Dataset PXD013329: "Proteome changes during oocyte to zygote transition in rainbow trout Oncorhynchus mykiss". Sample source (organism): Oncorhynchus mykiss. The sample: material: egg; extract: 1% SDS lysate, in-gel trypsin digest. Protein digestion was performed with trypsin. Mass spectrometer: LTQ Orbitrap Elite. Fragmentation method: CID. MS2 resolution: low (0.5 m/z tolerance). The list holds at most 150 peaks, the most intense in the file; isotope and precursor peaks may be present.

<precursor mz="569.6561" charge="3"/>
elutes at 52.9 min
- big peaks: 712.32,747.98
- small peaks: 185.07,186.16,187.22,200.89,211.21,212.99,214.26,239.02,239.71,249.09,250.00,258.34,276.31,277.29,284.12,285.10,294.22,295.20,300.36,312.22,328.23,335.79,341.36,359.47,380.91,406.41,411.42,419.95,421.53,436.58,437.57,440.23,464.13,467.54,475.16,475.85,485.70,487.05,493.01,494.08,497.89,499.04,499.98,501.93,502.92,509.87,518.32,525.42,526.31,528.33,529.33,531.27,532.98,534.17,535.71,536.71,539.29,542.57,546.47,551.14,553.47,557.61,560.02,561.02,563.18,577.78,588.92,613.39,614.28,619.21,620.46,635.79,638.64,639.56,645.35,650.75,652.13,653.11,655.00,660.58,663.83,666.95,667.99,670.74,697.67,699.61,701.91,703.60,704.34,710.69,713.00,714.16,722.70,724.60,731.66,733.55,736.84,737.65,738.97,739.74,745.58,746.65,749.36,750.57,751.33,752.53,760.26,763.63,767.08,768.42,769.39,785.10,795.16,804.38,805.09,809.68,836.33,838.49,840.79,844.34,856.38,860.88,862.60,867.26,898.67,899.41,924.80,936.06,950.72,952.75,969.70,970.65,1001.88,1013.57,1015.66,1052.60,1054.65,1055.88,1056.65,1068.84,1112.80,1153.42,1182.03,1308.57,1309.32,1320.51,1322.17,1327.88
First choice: VLAPTAVSETVLN[+0.9840]VHR, probability 0.75
Observed mass: 1705.946 Da
Fragment assignments: 747.98 y14++, 712.32 y13++, 499.04 y14+++, 804.38 y15++, 212.99 b2, 185.07 a2, 475.16 y13+++, 284.12 b3